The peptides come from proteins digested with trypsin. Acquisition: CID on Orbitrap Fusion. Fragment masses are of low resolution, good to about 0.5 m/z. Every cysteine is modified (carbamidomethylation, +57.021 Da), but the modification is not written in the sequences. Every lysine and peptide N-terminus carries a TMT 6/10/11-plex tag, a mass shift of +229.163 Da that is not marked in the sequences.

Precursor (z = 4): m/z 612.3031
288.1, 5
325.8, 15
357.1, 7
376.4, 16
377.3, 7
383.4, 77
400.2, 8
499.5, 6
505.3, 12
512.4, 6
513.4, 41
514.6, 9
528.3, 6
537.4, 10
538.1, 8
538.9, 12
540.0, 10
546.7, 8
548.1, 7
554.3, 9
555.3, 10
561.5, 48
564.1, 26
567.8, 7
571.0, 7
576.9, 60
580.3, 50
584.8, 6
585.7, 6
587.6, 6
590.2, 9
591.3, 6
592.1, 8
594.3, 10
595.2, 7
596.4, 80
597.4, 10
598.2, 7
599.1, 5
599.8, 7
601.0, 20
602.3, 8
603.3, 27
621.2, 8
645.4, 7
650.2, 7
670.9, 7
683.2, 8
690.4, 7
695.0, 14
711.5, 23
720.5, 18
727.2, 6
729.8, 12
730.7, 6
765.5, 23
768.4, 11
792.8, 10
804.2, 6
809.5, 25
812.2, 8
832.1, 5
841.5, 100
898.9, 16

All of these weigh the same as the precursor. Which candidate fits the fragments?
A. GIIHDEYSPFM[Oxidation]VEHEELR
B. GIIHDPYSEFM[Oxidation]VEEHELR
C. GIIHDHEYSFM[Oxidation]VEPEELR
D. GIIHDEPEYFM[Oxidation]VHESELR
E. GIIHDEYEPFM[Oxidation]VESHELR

B
Count the b and y ions that match: 20 for A, 22 for B, 17 for C, 14 for D and 16 for E.

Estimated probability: 99%
Peak annotations: 288.1 [y2], 554.3 [y4], 603.3 [y9++], 711.5 [y11++], 792.8 [y12++], 841.5 [y13++], 561.5 [y13+++], 898.9 [y14++], 400.2 [b2], 513.4 [b3], 325.8 [b4++], 765.5 [b5], 383.4 [b5++], 695.0 [b10++], 768.4 [b11++], 683.2 [y5 or y16+++]